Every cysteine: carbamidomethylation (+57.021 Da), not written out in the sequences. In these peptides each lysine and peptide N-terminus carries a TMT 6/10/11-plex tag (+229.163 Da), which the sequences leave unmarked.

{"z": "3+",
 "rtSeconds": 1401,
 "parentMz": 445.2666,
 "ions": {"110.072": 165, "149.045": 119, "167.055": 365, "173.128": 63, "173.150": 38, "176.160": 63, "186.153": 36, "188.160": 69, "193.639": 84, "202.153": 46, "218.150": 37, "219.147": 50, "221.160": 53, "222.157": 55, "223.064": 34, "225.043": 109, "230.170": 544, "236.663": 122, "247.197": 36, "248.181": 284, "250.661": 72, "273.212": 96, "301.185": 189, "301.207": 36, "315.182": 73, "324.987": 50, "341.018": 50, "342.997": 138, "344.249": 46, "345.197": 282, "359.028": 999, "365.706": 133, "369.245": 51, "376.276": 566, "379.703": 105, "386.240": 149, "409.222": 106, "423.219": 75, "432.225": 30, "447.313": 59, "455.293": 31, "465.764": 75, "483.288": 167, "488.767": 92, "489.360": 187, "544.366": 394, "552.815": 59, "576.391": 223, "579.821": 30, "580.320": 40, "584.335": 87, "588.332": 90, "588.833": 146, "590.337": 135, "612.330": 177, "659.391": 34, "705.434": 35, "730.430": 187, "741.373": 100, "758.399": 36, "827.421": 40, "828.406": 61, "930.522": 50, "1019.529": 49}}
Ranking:
1) RNEESLK (99%)
Mods: only the fixed ones
Chemical formula: C51[13C]8H102N14[15N]2O18
Theoretical neutral mass: 1332.7767 Da
Intensity explained: 31%
Bonds covered: 6 of 6
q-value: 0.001
Observed mass: 1332.778 Da
Residues whose order the peaks leave open: none
Peak annotations: y1 376.28, y2 489.36, y3 576.39, y4 705.43, b1(2+) 193.64, b2(2+) 250.66, b3(2+) 315.18, b4 758.40, b4(2+) 379.70, b5(2+) 423.22, b2-17 483.29, b3-17 612.33, b4-17 741.37, b5-18 827.42, b5-17 828.41, tag ion 230.17

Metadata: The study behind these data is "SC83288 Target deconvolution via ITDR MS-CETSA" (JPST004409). organism=Plasmodium falciparum. Target deconvolution of the antimalarial compound SC83288 in live Plasmodium falciparum using isothermal dose-response mass spectrometry cellular thermal shift assay (ITDR-MS-CETSA). Cells were treated with a 10-point drug concentration range plus DMSO, heated at one of four temperatures (37, 50, 55, 60 °C), and the dose series was multiplexed by TMT labelling and split into 20 high-pH fractions per temperature. Experimental condition: run type: fraction series; material: live cells; treatment: SC83288 dose series and vehicle (DMSO); thermal challenge temperature: 37 °C; TMT channels: 10-point SC83288 concentration range and DMSO; fraction: 8. The protein sample was treated with trypsin for digestion. The measurements used Q Exactive as the mass spectrometer and HCD for fragmentation.